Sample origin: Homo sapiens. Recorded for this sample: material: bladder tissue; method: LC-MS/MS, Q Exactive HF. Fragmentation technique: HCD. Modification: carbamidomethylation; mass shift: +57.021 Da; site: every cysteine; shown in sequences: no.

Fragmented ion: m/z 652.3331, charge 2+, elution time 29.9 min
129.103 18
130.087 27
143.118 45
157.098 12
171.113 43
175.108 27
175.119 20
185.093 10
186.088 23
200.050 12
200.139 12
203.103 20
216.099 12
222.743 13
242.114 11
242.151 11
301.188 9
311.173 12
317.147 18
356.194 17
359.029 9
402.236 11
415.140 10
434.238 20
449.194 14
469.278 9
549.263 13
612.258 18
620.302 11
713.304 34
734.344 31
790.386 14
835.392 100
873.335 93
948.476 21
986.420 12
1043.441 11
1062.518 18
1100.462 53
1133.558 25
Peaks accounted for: 175.119 y1, 434.238 y4, 549.263 y5, 620.302 y6, 734.344 y7, 835.392 y8, 948.476 y9, 1062.518 y10, 1133.558 y11, 171.113 b2, 242.151 b3, 356.194 b4, 469.278 b5, 143.118 a2, 186.088 internal-AN, 216.099 internal-TN
Shortlist:
* AVANITNADSATR	confident, 99%
Formula: C52H90N18O21
Theoretical neutral mass: 1302.6528 Da
Protein: Stomatin (STOM, P27105)
Position in protein: 132-144
Protein's organism: Homo sapiens
Order not fixed by the main ion series: A1-V2, S10-T12
Likely co-fragmented peptide: TTGGICTYCNR (2+, m/z 651.78): 203.103 b2, 317.147 b4, 449.194 y3, 612.258 y4, 713.304 y5, 873.335 y6, 986.420 y7, 1043.441 y8, 1100.462 y9